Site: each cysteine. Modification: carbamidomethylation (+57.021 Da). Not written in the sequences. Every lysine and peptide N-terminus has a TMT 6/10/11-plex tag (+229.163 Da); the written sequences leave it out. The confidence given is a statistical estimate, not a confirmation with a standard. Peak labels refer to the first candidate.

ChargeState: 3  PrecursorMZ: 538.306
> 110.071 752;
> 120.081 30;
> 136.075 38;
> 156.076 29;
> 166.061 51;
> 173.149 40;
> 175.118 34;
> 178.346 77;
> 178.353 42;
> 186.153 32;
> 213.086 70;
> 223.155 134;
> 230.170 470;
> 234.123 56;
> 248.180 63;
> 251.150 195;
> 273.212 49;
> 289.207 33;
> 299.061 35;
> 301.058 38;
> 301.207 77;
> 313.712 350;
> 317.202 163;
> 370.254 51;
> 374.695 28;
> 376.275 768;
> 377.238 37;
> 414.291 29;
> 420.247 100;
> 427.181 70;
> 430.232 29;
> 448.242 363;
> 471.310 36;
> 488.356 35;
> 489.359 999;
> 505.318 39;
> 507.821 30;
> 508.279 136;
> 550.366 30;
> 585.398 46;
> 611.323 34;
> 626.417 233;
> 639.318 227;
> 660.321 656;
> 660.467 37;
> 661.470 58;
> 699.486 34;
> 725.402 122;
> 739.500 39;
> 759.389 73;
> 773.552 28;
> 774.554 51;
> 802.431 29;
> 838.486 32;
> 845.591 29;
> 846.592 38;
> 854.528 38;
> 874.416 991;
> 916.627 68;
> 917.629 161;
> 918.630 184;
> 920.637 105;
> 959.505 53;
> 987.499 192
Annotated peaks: 376.275 [y1 +K] | 489.359 [y2 +L] | 626.417 [y3 +H] | 313.712 [y3++] | 739.500 [y4 +L] | 370.254 [y4++] | 854.528 [y5 +D] | 317.202 [b1 +S] | 448.242 [b2 +M] | 660.321 [b4 +PD] | 759.389 [b5 +V] | 874.416 [b6 +D] | 987.499 [b7 +L] | 430.232 [b2-H2O] | 289.207 [a1] | 420.247 [a2] | 959.505 [a7] | 213.086 [PD internal] | 223.155 [LH-CO internal] | 251.150 [LH internal] | 427.181 [PDVD internal] | 110.071 [imm. H] | 230.170 [intact tag]
Proposed peptide: SMPDVDLHLK
Est. probability: 50%
Could also be: SMPDVDLHIK - 50%
The sequence fits with Ile and with Leu.

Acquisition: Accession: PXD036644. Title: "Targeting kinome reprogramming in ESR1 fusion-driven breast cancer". Organisms in this study: Homo sapiens and Mus musculus. Recorded for this sample: material: patient-derived xenograft tumor; clinical group: ER-positive breast cancer; fraction: 04. The protease used was trypsin. MS2 spectra: HCD, acquired on LTQ Orbitrap.